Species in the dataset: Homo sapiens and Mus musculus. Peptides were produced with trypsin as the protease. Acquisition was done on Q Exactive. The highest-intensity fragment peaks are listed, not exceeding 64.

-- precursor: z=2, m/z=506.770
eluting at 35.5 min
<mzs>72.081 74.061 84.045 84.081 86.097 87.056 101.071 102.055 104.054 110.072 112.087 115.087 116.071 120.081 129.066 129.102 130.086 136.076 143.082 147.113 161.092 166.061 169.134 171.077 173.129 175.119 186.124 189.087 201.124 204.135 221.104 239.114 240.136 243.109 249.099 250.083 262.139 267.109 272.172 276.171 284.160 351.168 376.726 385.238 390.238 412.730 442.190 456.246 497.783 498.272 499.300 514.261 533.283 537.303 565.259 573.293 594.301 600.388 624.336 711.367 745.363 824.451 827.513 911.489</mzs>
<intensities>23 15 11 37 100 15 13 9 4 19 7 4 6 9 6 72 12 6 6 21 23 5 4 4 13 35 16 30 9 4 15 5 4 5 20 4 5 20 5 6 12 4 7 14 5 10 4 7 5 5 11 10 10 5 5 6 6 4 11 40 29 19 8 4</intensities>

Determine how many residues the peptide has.
It contains 9 residues.

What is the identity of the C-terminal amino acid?
Lysine, K.

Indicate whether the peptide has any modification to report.
None.

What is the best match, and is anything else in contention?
{"TSISSFKDK": "confident, 99%"}

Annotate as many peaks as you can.
ion	m/z
y1	147.11
y2	262.14
y3	390.24
y4	537.30
y5	624.34
y6	711.37
y7	824.45
y7²⁺	412.73
y8	911.49
y8²⁺	456.25
b2	189.09
y1-H2O	129.10
y1-NH3	130.09
b2-H2O	171.08
b3-H2O	284.16
a1	74.06
a2	161.09
imm K-NH3	84.08
imm L/I	86.10
imm F	120.08

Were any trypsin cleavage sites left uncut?
1 (after K7).

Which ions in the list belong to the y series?
y1, y2, y3, y4, y5, y6, y7 and y8.

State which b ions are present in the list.
b2.

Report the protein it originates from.
Plastin-1 (PLS1, Q14651, Homo sapiens), residues 537 to 545; number of other genes with the same peptide: 1.